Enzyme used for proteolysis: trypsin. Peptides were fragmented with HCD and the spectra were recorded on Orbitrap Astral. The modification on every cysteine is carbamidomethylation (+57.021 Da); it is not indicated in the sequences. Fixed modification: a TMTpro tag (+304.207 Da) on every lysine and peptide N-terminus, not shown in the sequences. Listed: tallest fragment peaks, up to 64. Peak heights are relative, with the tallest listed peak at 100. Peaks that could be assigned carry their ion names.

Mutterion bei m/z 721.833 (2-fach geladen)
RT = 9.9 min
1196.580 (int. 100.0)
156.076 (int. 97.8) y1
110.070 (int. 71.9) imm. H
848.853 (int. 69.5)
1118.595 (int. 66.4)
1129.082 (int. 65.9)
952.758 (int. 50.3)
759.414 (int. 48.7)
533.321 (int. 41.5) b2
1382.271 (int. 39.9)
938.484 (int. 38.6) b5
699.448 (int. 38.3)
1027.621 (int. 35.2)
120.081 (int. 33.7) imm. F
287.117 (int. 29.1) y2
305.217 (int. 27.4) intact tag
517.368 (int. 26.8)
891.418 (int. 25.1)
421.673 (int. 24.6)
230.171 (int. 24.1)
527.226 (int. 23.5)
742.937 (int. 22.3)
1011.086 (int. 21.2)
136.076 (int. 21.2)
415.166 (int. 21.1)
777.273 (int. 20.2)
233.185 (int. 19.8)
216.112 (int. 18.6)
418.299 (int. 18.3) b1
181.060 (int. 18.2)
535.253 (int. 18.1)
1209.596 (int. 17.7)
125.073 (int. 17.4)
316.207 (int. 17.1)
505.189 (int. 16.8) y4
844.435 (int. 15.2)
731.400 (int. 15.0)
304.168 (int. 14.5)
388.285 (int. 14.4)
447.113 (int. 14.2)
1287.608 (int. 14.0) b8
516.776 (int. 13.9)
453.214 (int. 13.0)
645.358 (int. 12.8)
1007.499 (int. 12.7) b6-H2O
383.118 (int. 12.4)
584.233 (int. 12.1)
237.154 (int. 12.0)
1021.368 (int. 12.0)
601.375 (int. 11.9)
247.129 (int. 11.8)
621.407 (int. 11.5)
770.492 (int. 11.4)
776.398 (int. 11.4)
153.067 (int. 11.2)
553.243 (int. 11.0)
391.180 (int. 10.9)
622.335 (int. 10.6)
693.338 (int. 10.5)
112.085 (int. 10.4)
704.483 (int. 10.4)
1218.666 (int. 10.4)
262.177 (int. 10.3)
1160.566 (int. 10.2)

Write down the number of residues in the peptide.
Residues: 9.

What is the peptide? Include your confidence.
IDEFESMMH
Certainty: near certain

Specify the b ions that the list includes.
b1, b2, b5 and b8.